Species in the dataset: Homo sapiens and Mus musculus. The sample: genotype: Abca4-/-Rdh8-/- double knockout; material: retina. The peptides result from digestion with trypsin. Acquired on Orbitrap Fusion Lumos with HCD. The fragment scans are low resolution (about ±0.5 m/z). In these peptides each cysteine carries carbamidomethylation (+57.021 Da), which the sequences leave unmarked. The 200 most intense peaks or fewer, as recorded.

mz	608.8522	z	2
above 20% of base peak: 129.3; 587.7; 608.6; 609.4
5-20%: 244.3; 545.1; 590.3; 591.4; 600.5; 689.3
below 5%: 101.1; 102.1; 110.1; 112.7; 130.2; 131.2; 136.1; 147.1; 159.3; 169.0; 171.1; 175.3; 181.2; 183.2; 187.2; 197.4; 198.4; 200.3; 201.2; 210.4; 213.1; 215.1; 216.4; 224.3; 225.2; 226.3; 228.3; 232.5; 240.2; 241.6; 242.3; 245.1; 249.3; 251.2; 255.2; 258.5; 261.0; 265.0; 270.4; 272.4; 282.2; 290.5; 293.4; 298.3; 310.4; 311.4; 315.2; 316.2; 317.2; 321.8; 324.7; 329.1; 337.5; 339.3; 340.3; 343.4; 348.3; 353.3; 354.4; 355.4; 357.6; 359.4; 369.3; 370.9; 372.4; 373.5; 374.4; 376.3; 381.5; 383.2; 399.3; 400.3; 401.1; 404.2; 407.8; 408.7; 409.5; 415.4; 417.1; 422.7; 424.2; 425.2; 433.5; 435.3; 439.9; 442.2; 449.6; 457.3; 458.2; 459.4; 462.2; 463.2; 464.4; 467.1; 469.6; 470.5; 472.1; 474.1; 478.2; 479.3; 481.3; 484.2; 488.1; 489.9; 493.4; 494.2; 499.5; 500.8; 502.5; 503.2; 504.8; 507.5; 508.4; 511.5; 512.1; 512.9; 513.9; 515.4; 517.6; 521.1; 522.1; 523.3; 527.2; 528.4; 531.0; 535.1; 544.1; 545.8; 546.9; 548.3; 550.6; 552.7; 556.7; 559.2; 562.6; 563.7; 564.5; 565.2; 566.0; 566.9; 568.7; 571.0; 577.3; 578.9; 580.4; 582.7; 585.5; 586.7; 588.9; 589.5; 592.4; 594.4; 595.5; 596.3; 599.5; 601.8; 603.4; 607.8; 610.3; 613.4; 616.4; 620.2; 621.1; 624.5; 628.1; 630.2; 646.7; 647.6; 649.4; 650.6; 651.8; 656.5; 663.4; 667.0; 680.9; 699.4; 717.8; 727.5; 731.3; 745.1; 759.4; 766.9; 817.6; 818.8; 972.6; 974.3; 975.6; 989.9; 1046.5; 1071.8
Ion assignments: y1 (147.1), y2 (244.3), y9++ (545.1), b2 (228.3), y1-H2O (129.3), y2-H2O (226.3)
Assignment: KVEFVQELPK
Match confidence: 0.65